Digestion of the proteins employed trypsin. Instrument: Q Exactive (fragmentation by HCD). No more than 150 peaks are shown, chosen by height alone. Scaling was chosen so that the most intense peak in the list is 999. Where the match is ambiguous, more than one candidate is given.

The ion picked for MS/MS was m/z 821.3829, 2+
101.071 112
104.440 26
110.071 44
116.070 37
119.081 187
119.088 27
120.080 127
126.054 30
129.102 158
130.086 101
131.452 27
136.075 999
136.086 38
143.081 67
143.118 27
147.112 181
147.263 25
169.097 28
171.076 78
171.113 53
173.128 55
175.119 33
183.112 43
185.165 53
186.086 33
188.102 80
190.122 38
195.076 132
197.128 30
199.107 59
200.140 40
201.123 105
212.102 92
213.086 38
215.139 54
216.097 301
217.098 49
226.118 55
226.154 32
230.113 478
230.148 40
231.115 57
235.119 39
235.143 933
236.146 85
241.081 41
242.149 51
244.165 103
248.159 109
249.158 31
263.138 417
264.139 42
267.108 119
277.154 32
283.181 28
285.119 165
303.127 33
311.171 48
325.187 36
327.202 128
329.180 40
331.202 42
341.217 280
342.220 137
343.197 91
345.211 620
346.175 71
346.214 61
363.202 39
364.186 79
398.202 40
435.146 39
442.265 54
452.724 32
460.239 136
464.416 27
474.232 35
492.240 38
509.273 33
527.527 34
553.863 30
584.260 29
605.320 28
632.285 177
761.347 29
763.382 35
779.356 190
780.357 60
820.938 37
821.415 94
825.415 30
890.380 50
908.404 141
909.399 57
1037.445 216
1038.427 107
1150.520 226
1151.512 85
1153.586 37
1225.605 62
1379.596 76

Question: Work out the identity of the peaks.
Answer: 101.071 imm(Q), 120.080 imm(F), 129.102 y_1-H2O, 130.086 y_1-NH3, 136.075 imm(Y), 147.112 y_1, 171.113 int(PT-CO), 173.128 int(VT-CO), 183.112 int(VT-H2O), 199.107 int(PT), 201.123 int(VT), 212.102 int(TQ-H2O), 213.086 int(DP), 230.113 int(TQ), 230.148 y_2-H2O, 231.115 int(TQ) M+1, 235.143 a_2, 236.146 a_2 M+1, 242.149 int(QL), 248.159 y_2, 263.138 b_2, 264.139 b_2 M+1, 311.171 int(VTQ-H2O), 325.187 int(TQL-H2O), 327.202 y_3-H2O, 329.180 int(VTQ), 343.197 int(TQL), 345.211 y_3, 346.175 b_3-H2O, 346.214 y_3 M+1, 364.186 b_3, 435.146 int(FGDD), 442.265 int(VTQL), 460.239 y_4, 474.232 b_4-H2O, 492.240 b_4, 605.320 b_5, 632.285 y_6, 761.347 y_7-H2O, 779.356 y_7, 780.357 y_7 M+1, 890.380 y_8-H2O, 908.404 y_8, 909.399 y_8 M+1, 1037.445 y_9, 1150.520 y_10

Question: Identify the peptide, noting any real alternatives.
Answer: YVTQLEEFGDDPTK (secure)

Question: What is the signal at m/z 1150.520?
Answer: What appears at m/z 1150.520 is y_10, namely the last 10 residues (LEEFGDDPTK), charge 1+.

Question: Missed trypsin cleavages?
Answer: No, none.

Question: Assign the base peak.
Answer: Ion imm(Y) is the peak at m/z 136.075: the immonium ion of tyrosine.